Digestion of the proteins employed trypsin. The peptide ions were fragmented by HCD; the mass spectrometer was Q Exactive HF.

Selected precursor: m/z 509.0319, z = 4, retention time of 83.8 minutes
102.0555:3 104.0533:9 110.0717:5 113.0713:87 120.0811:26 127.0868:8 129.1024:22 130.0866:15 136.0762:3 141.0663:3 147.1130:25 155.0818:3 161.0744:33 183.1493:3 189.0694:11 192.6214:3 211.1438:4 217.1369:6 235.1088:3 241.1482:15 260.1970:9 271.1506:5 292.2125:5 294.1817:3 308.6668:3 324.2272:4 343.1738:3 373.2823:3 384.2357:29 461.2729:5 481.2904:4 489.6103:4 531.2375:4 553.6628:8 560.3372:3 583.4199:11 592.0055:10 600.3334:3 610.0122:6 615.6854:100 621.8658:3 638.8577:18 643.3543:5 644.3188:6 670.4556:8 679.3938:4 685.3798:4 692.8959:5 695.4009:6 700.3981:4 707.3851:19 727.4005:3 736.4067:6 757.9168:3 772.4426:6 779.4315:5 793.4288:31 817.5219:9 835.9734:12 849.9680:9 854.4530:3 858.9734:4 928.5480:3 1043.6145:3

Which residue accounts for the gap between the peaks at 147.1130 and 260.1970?
They sit 113.0840 apart, and that matches leucine or isoleucine (L/I) (residue mass 113.0841).

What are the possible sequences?
GMADRIISMRTQLVSNLK
Probability: 0.99

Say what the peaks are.
147.1130 [y1]; 260.1970 [y2]; 461.2729 [y4]; 560.3372 [y5]; 638.8577 [y11++]; 695.4009 [y12++]; 553.6628 [y14+++]; 592.0055 [y15+++]; 615.6854 [y16+++]; 189.0694 [b2]; 531.2375 [b5]; 644.3188 [b6]; 129.1024 [y1-H2O]; 130.0866 [y1-NH3]; 161.0744 [a2]; 343.1738 [int. ADR]; 104.0533 [Imm-M]

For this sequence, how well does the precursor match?
From the calculated m/z, 509.0303, an error of +3.1 ppm follows.

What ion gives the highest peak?
Ion y16+++ is the peak at m/z 615.6854: the last 16 residues (ADRIISMRTQLVSNLK), charge 3+.

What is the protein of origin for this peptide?
Aspartate aminotransferase, mitochondrial (Got2, P05202), residues 346 to 363.